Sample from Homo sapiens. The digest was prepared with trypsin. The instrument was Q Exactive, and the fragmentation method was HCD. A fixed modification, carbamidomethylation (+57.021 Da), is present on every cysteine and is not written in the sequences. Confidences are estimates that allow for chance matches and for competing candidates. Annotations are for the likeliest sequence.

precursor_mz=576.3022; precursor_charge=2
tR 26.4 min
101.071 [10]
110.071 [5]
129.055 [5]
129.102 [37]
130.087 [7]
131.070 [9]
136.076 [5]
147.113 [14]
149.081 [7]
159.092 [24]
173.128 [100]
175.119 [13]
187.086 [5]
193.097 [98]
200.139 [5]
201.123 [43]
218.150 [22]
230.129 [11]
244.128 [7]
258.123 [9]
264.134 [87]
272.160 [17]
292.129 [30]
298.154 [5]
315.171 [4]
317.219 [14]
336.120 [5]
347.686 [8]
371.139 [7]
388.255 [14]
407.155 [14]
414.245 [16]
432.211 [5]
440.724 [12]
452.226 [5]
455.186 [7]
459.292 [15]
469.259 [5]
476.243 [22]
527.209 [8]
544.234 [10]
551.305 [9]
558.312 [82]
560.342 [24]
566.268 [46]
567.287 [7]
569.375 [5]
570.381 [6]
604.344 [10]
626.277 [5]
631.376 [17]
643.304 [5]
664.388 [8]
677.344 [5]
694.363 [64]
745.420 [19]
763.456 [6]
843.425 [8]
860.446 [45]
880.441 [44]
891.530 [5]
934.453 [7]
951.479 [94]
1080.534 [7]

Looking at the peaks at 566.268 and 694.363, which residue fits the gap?
The distance between the peaks is 128.095, which fits the residue mass of lysine (K), 128.095.

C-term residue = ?
Arginine, written R.

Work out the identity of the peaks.
mz,ion
175.119,y(1) +R
452.226,y(3) +NY
566.268,y(4) +N
694.363,y(5) +K
347.686,y(5)++
880.441,y(6) +W
440.724,y(6)++
951.479,y(7) +A
476.243,y(7)++
201.123,b(2) +TV
272.160,b(3) +A
432.211,y(6)-NH3++
934.453,y(7)-NH3
173.128,a(2)
230.129,internal AW-CO
258.123,internal AW
136.076,immonium Y
159.092,immonium W

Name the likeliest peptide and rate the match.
{"TVAWKNNYR": "confident"}